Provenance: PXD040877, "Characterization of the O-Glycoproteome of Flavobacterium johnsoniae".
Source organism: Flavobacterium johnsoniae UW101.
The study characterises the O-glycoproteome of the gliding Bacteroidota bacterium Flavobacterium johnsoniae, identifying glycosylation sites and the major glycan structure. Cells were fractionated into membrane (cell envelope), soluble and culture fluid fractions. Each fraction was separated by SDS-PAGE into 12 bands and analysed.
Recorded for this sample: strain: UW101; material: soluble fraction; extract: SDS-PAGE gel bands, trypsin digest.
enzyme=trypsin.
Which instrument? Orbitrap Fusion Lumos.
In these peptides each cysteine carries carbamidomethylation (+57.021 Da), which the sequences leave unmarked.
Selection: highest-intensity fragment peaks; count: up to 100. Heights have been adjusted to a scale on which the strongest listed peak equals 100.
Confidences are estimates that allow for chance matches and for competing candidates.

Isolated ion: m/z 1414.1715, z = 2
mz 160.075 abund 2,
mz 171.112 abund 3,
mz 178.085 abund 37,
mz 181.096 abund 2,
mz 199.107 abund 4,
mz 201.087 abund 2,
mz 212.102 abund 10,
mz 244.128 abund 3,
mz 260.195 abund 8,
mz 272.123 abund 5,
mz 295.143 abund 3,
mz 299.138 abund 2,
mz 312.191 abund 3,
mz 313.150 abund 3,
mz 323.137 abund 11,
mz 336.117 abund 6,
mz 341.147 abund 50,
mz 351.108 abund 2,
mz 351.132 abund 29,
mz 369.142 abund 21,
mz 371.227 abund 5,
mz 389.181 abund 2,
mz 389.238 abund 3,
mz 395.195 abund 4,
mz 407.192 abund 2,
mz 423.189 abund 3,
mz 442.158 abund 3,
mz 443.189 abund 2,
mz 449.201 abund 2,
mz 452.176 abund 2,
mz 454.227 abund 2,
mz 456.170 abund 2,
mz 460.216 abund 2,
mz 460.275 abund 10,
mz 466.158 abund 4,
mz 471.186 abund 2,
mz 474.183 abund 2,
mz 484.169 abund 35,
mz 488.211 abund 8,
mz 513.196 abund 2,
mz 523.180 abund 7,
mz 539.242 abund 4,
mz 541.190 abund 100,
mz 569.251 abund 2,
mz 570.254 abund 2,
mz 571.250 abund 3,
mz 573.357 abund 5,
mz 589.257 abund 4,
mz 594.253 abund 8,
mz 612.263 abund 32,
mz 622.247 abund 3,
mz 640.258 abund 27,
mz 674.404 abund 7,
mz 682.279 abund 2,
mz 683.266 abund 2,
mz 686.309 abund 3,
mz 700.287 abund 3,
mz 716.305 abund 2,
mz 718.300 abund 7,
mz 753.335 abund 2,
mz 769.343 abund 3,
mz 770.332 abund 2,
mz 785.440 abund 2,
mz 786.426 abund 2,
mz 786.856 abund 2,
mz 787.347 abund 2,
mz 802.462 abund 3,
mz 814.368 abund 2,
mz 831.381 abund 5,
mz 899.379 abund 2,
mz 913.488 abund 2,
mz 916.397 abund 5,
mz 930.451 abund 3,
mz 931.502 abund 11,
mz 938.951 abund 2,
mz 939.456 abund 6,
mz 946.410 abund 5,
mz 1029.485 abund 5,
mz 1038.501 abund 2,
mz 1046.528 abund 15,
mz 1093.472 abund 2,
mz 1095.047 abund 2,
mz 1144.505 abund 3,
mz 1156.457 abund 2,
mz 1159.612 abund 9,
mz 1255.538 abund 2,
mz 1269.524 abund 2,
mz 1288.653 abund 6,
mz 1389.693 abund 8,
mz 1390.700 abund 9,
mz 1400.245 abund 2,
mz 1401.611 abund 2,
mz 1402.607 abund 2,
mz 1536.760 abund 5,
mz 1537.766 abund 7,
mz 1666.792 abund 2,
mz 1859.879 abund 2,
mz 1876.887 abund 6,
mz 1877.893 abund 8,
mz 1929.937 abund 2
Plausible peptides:
  [Acetyl]-YYDGVIPTPNEFTEIDEQTLAELK (0.90)
Mods: acetylation on the N-terminus; Calculated monoisotopic mass: 2826.3487 Da; Share of listed intensity explained: 79%; Cleavages seen: 18 of 23; Order not shown by the fragments: Y1-Y2, P7-T8, P9-E11, L23-K24
Peak identities: 260.195 y2, 389.238 y3, 460.275 y4, 573.357 y5, 674.404 y6, 802.462 y7, 931.502 y8, 1046.528 y9, 1159.612 y10, 1288.653 y11, 1389.693 y12, 1536.760 y13, 938.951 y16²⁺, 369.142 b2, 484.169 b3, 541.190 b4, 640.258 b5, 753.335 b6, 371.227 y3-H2O, 785.440 y7-NH3, 913.488 y8-H2O, 1859.879 y16-NH3, 930.451 y16-NH3²⁺, 1029.485 y18-NH3²⁺, 351.132 b2-H2O, 466.158 b3-H2O, 523.180 b4-H2O, 622.247 b5-H2O, 178.085 a1, 341.147 a2, 456.170 a3, 513.196 a4, 612.263 a5, 171.112 int. PT-CO, 181.096 int. PT-H2O, 199.107 int. PT, 201.087 int. AE, 212.102 int. PN, 272.123 int. DGV, 312.191 int. IPT, 313.150 int. TPN, 336.117 int. YDG, 474.183 int. DEQT, 488.211 int. PNEF, 539.242 int. PTPNE, 589.257 int. PNEFT, 686.309 int. PTPNEF, 718.300 int. PNEFTE, 1390.700 y12 13C, 1537.766 y13 13C